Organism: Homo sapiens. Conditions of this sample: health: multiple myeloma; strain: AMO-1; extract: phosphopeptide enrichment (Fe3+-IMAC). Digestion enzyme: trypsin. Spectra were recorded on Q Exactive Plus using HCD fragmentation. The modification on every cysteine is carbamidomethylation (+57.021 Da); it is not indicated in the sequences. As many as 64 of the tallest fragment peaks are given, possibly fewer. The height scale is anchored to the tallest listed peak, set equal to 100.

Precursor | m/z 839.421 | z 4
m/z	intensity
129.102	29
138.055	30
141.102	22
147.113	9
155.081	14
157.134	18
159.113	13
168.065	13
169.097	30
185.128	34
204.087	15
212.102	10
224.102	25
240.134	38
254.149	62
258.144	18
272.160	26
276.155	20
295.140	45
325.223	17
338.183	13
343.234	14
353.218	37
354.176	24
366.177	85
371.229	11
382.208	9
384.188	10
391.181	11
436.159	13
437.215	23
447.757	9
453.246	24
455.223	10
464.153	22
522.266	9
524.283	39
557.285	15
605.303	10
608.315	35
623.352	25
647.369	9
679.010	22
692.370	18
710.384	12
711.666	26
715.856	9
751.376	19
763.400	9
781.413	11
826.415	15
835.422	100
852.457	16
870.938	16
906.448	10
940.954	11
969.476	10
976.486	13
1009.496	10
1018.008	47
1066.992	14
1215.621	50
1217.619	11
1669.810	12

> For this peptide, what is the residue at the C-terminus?
It is lysine (K).

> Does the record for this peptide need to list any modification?
Yes, the following: phosphorylation on S18.

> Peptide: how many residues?
Length: 37 residues.

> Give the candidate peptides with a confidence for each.
LASVPAGGAVAVSAAPGS[+79.9663]AAPAAGSAPAAAEEKKDEK [99%]

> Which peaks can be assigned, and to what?
y1 (147.113), y2 (276.155), y3 (391.181), y5 (647.369), y8 (976.486), y11 (1215.621), y11^2 (608.315), y14^2 (715.856), y15^2 (751.376), y17^2 (835.422), y17^3 (557.285), y18^2 (870.938), y19^2 (906.448), y22^2 (1066.992), y22^3 (711.666), b2 (185.128), b3 (272.160), b4 (371.229), y1-H2O (129.102), y2-H2O (258.144), y17-H2O^2 (826.415), y21-H3PO4^2 (969.476), y22-H3PO4^2 (1018.008), y27-H3PO4^2 (1217.619), b3-H2O (254.149), b4-H2O (353.218), a2 (157.134), a4 (343.234), internal PA-CO (141.102), internal PG (155.081), internal PA (169.097), internal AAP (240.134), internal PAGGA (354.176), internal PAAGS (384.188), internal PAGGAV (453.246), internal PAAGSA (455.223), internal PGS[+79.9663]AA (464.153)

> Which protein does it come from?
Large ribosomal subunit protein P2 (RPLP2, P05387), residues 62 to 98.

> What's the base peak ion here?
m/z 835.422 = y17^2; the last 17 residues (PAAGSAPAAAEEKKDEK), charge 2+.

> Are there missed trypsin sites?
Missed sites: 2, after K33 and K34.

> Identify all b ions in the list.
b2, b3 and b4.